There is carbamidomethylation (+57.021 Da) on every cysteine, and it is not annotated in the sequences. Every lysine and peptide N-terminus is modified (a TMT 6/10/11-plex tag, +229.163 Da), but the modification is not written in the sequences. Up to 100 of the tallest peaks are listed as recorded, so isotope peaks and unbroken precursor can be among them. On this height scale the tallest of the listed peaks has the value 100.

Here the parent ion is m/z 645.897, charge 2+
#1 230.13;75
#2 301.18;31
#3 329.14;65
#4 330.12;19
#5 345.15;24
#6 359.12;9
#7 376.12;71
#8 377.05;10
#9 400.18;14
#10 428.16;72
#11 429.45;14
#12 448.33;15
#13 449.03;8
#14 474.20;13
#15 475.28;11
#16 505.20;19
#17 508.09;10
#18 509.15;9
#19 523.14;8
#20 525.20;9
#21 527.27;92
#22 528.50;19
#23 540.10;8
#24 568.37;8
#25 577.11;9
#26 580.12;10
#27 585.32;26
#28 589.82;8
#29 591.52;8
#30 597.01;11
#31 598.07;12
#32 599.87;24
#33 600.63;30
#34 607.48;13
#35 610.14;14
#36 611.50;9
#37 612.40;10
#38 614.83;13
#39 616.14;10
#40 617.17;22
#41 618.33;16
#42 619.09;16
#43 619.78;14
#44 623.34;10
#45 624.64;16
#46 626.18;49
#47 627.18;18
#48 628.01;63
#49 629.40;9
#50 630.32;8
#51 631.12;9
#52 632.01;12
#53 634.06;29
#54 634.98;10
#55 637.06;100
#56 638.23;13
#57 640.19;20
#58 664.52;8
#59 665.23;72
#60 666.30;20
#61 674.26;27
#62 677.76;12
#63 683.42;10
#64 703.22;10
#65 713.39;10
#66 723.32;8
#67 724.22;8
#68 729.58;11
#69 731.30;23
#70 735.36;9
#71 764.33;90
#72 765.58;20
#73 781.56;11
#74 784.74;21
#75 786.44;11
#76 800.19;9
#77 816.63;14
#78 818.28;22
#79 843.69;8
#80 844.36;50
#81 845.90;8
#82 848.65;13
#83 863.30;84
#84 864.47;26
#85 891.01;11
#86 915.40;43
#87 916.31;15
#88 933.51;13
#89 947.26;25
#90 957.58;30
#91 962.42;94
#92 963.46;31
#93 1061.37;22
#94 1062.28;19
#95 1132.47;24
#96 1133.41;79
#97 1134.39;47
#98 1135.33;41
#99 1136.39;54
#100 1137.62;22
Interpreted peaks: y1 (376.12); y2 (505.20); y3 (665.23); y4 (764.33); y5 (863.30); y6 (962.42); b1 (329.14); b2 (428.16); b3 (527.27); b5 (786.44); b6 (915.40); y1-17 (359.12); a1 (301.18); a2 (400.18); p-18^2+ (637.06); y1 iso1 (377.05); y3 iso1 (666.30); y5 iso1 (864.47); b6 iso1 (916.31); y6 iso1 (963.46)
Putative peptide: VVVVCEK [very high]
Elemental formula: C52[13C]8H105N11[15N]2O15S
Calculated mass: 1289.7783 Da
Bond coverage: 6 of 6
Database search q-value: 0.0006
Stretches of unproven order: none

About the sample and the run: Organisms in this study: Homo sapiens and Mus musculus. Recorded for this sample: material: hippocampus; tmt channels: Ubqln2 knockout and wild type littermates mixed; method: TMT10-plex SPS-MS3, Orbitrap Fusion; fraction: 11. For digestion, trypsin was used. Fragmentation technique: CID. Fragments were measured at unit resolution, so match them within 0.5 m/z.